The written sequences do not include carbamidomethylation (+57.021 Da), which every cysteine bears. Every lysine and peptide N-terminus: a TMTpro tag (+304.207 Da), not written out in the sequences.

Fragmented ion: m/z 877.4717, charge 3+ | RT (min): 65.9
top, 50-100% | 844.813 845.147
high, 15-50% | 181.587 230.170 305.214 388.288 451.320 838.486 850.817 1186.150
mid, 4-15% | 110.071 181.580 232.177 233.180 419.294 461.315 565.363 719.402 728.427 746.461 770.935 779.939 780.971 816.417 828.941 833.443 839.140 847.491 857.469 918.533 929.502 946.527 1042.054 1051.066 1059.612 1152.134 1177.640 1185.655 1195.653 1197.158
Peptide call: REENIIKS[Phospho]DEYNK
Assignment confidence: very high
Modifications: phosphorylation on S8
Precursor error: -0.1 ppm
Cleavages seen: 10 of 12
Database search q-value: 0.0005
Protein match: Uncharacterized protein (PF3D7_0824800, Q8IB82)
Location: 596-608
Organism: Plasmodium falciparum
Precursor neutral mass: 2629.393 Da
Order not fixed by the main ion series: S8-D9
Fragment assignments:
451.320 → y1 +K
565.363 → y2 +N
728.427 → y3 +Y
857.469 → y4 +E
461.315 → b1 +R
719.402 → b3 +EE
833.443 → b4 +N
946.527 → b5 +I
1059.612 → b6 +I
746.461 → b7++ +K
816.417 → b4-NH3
929.502 → b5-NH3
780.971 → b8-H3PO4++
838.486 → b9-H3PO4++
918.533 → a5
844.813 → prec-H3PO4+++
305.214 → cleaved tag
845.147 → prec-H3PO4+++ M+1

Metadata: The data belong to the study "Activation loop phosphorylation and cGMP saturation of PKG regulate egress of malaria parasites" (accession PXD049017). The sample was sourced from Plasmodium falciparum 3D7. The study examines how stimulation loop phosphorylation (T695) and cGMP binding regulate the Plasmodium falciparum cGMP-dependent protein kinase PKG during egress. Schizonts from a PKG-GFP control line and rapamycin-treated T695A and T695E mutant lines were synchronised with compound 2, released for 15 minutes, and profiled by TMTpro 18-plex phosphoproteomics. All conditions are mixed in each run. Conditions of this sample: strain: 3D7; material: schizonts; treatment: compound 2 for 2 h then washout for 15 min; extract: phosphopeptides (SMOAC TiO2 and Fe-NTA), high pH reversed-phase fraction; tmt mix: PKG-GFP control, pkg T695A and pkg T695E lines (rapamycin treated), 3 biological x 2 technical replicates; fraction: 4. Proteolysis was carried out with trypsin. Spectra from Orbitrap Eclipse, fragmentation method HCD.